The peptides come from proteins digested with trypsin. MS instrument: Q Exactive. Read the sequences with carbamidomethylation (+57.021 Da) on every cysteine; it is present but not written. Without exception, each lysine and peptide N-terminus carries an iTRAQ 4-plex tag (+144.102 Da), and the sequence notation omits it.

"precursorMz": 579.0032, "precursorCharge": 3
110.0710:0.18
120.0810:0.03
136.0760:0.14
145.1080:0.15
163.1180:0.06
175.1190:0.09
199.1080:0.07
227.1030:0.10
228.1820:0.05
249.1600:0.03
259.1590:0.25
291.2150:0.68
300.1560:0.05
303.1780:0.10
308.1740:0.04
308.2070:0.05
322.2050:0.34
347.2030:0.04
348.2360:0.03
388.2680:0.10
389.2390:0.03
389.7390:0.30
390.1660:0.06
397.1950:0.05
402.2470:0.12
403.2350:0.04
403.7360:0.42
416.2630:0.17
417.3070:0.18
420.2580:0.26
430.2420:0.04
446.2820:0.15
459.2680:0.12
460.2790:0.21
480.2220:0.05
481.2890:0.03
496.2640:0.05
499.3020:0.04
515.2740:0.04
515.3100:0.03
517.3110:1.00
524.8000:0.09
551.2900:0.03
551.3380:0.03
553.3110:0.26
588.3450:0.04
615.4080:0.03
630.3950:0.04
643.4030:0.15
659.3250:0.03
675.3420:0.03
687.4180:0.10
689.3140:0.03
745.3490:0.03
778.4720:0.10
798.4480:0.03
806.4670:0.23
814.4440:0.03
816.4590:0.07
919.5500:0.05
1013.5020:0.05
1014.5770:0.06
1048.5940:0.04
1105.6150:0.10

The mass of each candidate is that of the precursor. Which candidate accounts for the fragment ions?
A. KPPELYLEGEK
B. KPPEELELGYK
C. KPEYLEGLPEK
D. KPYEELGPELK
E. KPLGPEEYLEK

C. Number of matched b and y ions: 3 for A, 2 for B, 18 for C, 10 for D and 3 for E.

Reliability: high
Ion assignments: 291.2150 y1; 420.2580 y2; 517.3110 y3; 259.1590 y3 2+; 630.3950 y4; 687.4180 y5; 816.4590 y6; 417.3070 b1; 643.4030 b3; 322.2050 b3 2+; 806.4670 b4; 403.7360 b4 2+; 919.5500 b5; 460.2790 b5 2+; 1048.5940 b6; 524.8000 b6 2+; 1105.6150 b7; 553.3110 b7 2+; 402.2470 y2-H2O; 403.2350 y2-NH3; 499.3020 y3-H2O; 798.4480 y6-H2O; 615.4080 a3; 778.4720 a4; 199.1080 int PE-CO; 227.1030 int PE; 300.1560 int LEG; 390.1660 int PEY; 689.3140 int PEYLEG; 136.0760 immonium Y; 145.1080 whole tag